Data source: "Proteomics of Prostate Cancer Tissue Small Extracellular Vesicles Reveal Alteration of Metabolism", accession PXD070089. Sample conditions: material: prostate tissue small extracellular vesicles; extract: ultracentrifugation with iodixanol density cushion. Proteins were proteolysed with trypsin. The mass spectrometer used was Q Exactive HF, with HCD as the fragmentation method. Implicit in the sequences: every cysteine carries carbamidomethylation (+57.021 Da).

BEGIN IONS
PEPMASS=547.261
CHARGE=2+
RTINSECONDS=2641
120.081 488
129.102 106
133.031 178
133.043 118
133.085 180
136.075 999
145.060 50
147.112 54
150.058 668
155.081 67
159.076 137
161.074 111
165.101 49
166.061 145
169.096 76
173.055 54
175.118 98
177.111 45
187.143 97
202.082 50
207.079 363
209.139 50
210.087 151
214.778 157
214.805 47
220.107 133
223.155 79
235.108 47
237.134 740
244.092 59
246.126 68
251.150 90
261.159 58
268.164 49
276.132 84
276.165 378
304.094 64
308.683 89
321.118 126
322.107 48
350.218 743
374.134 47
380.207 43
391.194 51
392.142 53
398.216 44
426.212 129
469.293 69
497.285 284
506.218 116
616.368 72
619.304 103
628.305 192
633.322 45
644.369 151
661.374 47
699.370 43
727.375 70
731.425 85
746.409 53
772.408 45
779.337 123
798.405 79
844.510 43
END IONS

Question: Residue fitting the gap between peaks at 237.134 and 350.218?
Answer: Taking the difference yields 113.084, in agreement with leucine or isoleucine (L/I), residue mass 113.084.

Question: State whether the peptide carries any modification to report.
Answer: No modification to report.

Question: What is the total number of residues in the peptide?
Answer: 9 residues in total.

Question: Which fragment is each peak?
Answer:
F immonium 120.081
y1 150.058
y2 207.079
a2 209.139
b2 237.134
y3-H2O 304.094
y3 322.107
b3 350.218
int. HIF 398.216
a4 469.293
b4 497.285
b6 772.408

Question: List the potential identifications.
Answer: VHIFFQDGM
Est. probability: 0.99

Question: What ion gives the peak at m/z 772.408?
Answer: m/z 772.408 is due to b6, that is, the first 6 residues (VHIFFQ), charge 1+.

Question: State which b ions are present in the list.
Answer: b2, b3, b4 and b6.

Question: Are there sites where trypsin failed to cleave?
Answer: There are none.